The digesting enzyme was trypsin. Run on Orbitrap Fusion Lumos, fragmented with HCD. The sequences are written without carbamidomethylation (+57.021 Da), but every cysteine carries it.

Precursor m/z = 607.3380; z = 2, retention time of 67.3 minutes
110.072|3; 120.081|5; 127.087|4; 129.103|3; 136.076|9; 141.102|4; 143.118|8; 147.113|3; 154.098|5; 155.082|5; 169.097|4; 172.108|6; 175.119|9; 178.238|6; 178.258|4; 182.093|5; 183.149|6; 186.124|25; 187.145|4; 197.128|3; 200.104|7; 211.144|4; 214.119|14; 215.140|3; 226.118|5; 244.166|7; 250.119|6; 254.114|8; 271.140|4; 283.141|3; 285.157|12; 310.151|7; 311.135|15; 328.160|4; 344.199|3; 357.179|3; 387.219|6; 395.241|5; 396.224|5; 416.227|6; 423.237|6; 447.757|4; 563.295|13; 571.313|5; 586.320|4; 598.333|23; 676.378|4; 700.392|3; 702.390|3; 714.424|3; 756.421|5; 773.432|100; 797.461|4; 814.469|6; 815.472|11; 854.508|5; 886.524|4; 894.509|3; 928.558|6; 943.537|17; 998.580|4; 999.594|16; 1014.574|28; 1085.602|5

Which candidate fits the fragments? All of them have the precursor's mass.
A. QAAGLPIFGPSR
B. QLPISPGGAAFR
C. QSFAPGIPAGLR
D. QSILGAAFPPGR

Final answer: A, QAAGLPIFGPSR.

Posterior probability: 99%
Identified fragments:
175.119,y1 +R
416.227,y4 +GPS
563.295,y5 +F
676.378,y6 +I
773.432,y7 +P
387.219,y7(2+)
886.524,y8 +L
943.537,y9 +G
1014.574,y10 +A
1085.602,y11 +A
200.104,b2 +QA
271.140,b3 +A
328.160,b4 +G
182.093,b2-H2O
254.114,b3-NH3
310.151,b4-H2O
311.135,b4-NH3
423.237,b5-H2O
172.108,a2
598.333,prec-H2O(2+)
127.087,GP-CO internal
155.082,GP internal
183.149,LP-CO internal
211.144,LP internal
120.081,imm(F)